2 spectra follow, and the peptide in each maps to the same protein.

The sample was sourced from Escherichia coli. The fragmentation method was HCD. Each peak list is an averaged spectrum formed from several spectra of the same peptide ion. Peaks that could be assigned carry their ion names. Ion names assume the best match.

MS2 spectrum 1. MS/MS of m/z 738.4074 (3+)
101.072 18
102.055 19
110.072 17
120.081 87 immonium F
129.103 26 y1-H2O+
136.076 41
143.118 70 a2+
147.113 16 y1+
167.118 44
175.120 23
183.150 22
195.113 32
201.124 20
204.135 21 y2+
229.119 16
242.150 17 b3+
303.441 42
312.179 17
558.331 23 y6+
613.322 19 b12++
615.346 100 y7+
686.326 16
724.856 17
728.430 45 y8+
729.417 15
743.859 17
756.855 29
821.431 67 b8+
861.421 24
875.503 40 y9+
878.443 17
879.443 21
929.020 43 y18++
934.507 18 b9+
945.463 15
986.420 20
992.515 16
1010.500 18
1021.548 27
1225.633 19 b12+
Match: GLADPNRPIGSFLFLGPTGVGK
Estimated confidence: 99%
Other possibilities: none

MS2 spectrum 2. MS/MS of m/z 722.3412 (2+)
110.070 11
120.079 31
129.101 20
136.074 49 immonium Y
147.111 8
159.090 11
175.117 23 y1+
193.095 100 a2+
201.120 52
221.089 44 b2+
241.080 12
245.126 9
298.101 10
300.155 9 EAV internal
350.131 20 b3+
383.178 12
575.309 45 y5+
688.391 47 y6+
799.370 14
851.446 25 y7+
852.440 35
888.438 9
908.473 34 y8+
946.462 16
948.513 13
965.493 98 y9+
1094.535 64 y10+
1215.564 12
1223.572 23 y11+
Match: GYEEGGYLTEAVR
Estimated confidence: 99%
Other possibilities: none

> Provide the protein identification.
Chaperone protein ClpB (clpB, P63284).

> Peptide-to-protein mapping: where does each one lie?
GLADPNRPIGSFLFLGPTGVGK (590-611), GYEEGGYLTEAVR (655-667).

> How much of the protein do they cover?
Covered residues: 35/857 (4%).